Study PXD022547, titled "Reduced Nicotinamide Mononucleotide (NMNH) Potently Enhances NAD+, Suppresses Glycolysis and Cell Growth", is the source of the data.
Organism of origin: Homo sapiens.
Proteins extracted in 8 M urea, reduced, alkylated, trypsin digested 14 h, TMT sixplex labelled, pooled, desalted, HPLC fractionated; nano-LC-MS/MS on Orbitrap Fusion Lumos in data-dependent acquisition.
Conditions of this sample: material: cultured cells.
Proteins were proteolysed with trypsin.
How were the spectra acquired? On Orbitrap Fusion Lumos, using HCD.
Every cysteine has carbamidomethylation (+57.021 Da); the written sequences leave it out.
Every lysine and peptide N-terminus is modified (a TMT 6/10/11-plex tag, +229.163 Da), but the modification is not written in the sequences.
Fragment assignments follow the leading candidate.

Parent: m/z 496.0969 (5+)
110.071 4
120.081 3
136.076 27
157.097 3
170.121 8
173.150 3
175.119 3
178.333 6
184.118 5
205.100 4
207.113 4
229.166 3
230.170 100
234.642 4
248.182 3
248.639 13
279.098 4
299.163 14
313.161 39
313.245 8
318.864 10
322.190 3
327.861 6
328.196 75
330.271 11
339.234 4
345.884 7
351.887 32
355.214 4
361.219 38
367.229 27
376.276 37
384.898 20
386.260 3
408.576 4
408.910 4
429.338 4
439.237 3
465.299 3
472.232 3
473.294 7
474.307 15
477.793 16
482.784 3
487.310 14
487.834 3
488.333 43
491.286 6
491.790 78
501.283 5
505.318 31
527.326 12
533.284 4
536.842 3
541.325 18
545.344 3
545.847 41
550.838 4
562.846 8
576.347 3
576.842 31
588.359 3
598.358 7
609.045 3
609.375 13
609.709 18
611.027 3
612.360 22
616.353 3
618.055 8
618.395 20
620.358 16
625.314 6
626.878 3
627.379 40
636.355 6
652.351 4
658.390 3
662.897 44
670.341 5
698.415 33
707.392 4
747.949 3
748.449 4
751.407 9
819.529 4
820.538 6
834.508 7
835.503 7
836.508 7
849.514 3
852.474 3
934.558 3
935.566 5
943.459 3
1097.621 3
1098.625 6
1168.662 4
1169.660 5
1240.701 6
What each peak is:
- immonium H, 110.071
- immonium Y, 136.076
- b1++, 184.118
- tag ion, 230.170
- b2++, 248.639
- int(YD), 279.098
- b3++, 313.161
- b4+++, 328.196
- a1, 339.234
- b5+++, 361.219
- b1, 367.229
- y1, 376.276
- b6+++, 384.898
- b7+++, 408.576
- b7+++ isotope, 408.910
- int(DK), 473.294
- b4-H2O++, 482.784
- y2-H2O, 487.310
- y4++, 488.333
- b4++, 491.790
- y2, 505.318
- y5-H2O++, 536.842
- b5++, 541.325
- y5++, 545.847
- b6++, 576.842
- b7++, 612.360
- int(EEK), 616.353
- y10+++, 618.055
- b10+++, 620.358
- b3, 625.314
- y6++, 627.379
- int(YDK), 636.355
- y7++, 662.897
- y8++, 698.415
- int(AYDK), 707.392
- y9++, 747.949
- y9++ isotope, 748.449
- b9++, 751.407
Likeliest peptide: HEEKVAAYDKLEK
ID confidence: 99%
Monoisotopic mass: 2475.4508 Da; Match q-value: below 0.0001; Organism: Homo sapiens; Measured neutral mass: 2475.448 Da; Order not shown by the fragments: none